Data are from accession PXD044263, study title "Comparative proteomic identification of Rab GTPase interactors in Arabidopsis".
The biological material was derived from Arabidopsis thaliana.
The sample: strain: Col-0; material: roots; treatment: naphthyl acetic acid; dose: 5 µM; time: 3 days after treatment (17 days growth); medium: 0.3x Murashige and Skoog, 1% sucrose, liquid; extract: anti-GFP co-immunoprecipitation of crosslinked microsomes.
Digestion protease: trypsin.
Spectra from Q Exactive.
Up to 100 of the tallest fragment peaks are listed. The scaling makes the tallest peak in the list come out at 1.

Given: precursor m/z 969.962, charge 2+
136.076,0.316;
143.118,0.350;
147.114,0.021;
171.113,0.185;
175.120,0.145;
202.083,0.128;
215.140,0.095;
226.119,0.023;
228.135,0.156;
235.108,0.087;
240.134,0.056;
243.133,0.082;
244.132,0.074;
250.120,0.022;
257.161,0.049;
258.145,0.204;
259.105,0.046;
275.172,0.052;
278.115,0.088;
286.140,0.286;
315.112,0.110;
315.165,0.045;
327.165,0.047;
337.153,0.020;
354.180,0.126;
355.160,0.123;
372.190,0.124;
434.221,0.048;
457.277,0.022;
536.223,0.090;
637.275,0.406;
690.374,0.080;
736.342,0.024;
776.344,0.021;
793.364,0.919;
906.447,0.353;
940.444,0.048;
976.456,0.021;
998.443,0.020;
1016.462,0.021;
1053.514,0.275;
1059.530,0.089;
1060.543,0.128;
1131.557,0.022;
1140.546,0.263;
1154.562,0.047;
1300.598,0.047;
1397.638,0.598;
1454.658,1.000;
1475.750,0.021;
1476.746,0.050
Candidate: LNSGIGPC[+57.0215]SFIGVTC[+57.0215]NSR
Conf.: 99%
Matched intensity: 77%
Backbone bonds with an ion: 14 of 17
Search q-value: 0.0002
Observed mass: 1937.909 Da
Annotated peaks: 1454.658 y13; 793.364 y7; 1397.638 y12; 637.275 y5; 906.447 y8; 143.118 int. GI-CO; 1053.514 y9; 1140.546 y10; 258.145 int. SGI; 171.113 int. GI; 228.135 b2; 175.120 y1; 202.083 int. NS; 354.180 b4-H2O; 372.190 b4; 355.160 b4-NH3; 315.112 int. GPC[+57.0215]; 536.223 y4; 235.108 int. SF; 240.134 int. SGI-H2O; 1300.598 y11; 259.105 int. NSG; 315.165 b3; 736.342 y6; 1016.462 b10-NH3; 776.344 y7-NH3